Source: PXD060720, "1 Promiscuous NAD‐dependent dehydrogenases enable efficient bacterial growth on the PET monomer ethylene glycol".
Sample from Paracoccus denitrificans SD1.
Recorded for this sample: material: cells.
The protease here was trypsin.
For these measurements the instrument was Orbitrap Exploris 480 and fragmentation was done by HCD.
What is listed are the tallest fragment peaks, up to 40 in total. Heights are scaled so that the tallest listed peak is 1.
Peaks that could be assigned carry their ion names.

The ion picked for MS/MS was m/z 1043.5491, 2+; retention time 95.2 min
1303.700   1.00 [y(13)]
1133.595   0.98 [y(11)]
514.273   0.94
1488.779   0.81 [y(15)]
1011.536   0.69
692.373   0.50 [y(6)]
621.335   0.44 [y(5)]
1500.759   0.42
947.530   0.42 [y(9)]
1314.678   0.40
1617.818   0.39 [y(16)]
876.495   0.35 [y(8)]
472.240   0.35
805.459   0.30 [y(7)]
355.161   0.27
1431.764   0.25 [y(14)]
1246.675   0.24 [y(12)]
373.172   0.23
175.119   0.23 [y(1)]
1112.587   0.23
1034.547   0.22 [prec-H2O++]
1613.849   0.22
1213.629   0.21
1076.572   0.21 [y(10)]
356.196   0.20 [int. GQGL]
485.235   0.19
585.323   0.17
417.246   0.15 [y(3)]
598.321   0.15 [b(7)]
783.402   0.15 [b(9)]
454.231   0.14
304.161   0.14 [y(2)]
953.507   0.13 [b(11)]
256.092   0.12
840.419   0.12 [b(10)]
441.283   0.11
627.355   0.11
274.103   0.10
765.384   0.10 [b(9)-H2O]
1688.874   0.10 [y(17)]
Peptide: IGLGGAEGQGLGEAALAGFIER, probability 99%
Modified residues: none
Elemental formula: C91H148N26O30
Theoretical neutral mass: 2085.0855 Da
Bond coverage: 16 of 21
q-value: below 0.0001
From protein: Biopolymer transporter ExbB (Pden_1405, A1B1W2)
Measured neutral mass: 2085.084 Da
Probably mixed in: DASVVIWTTTPWTIPQNR, charge 2, m/z 1043.05; its peaks: b(3) 274.103, b(4) 373.172, b(5) 472.240, y(4) 514.273, b(6) 585.323, y(5) 627.355, y(8) 1011.536, y(9) 1112.587, y(10) 1213.629, y(11) 1314.678, y(12) 1500.759, y(13) 1613.849